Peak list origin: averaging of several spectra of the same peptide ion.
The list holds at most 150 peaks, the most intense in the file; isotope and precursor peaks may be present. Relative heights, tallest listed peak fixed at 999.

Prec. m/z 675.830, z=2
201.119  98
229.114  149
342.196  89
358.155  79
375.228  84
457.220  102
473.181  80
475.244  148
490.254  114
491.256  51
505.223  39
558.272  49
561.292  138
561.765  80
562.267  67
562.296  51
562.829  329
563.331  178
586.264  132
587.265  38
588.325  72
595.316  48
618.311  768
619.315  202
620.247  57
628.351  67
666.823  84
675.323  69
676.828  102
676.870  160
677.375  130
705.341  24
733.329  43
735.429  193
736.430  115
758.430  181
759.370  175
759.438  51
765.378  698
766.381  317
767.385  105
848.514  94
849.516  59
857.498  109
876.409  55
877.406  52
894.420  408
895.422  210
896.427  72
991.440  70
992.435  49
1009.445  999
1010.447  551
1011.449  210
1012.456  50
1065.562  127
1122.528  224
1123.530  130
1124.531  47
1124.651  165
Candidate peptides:
#1 DLIDEFGADSLR (99%)
Modified residues: none
Molecular formula: C58H91N15O22
Calculated monoisotopic mass: 1349.6463 Da
Explained intensity: 71%
Cleavages seen: 8 of 11
Order not fixed by the main ion series: D1-L2, S10-R12
Fragment annotation: 1009.445 (y9), 618.311 (y6), 765.378 (y7), 1010.447 (y9 iso1), 894.420 (y8), 766.381 (y7 iso1), 1122.528 (y10), 1011.449 (y9 iso2), 895.422 (y8 iso1), 619.315 (y6 iso1), 229.114 (b2), 561.292 (y5), 586.264 (b5), 1123.530 (y10 iso1), 490.254 (y4), 767.385 (y7 iso2), 457.220 (b4), 201.119 (a2), 342.196 (b3), 666.823 (precursor-H2O^2+), 375.228 (y3), 561.765 (y10^2+), 358.155 (internal IDE), 896.427 (y8 iso2), 991.440 (y9-H2O), 562.267 (y10^2+ iso1), 876.409 (y8-H2O), 877.406 (y8-H2O iso1), 562.296 (y5 iso1), 491.256 (y4 iso1), 1012.456 (y9 iso3), 558.272 (a5), 992.435 (y9-H2O iso1), 1124.531 (y10 iso2), 733.329 (b6), 505.223 (y9^2+), 587.265 (b5 iso1), 705.341 (a6)

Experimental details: Organism of origin: Zea mays. The peptide ions were fragmented by CID.